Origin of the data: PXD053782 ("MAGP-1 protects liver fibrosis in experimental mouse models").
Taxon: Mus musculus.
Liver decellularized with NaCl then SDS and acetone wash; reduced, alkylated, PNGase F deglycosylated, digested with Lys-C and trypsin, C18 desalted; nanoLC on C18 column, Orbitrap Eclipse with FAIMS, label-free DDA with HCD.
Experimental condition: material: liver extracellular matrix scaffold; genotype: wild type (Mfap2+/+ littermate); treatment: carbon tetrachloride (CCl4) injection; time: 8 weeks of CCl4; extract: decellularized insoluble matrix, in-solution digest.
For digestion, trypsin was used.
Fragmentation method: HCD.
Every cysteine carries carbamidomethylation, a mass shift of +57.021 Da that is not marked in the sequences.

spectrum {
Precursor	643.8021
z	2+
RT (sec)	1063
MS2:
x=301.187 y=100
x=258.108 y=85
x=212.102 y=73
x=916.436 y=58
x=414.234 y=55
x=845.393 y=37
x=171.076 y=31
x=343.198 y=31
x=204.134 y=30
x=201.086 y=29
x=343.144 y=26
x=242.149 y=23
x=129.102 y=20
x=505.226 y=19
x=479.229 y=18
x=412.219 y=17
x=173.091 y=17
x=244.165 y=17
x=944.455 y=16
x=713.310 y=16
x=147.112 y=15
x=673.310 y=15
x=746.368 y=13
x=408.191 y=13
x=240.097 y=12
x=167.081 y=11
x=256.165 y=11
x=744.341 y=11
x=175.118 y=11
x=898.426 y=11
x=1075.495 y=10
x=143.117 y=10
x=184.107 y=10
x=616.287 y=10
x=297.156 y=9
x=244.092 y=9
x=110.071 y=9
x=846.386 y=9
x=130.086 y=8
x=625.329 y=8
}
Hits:
#1 PNMVTAGHACTK [99%]
Mods: only the fixed ones
Formula: C52H87N17O17S2
Explained intensity: 31%
Backbone bonds with an ion: 9 of 11
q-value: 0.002
Measured neutral mass: 1285.590 Da
Residues the ladder does not order: P1-N2, C10-T11
Annotated peaks:
- y1, 147.112
- y3, 408.191
- y4, 479.229
- y5, 616.287
- y6, 673.310
- y7, 744.341
- y8, 845.393
- y9, 944.455
- y10, 1075.495
- b2, 212.102
- b3, 343.144
- y1-H2O, 129.102
- y1-NH3, 130.086
- a2, 184.107
- immonium H, 110.071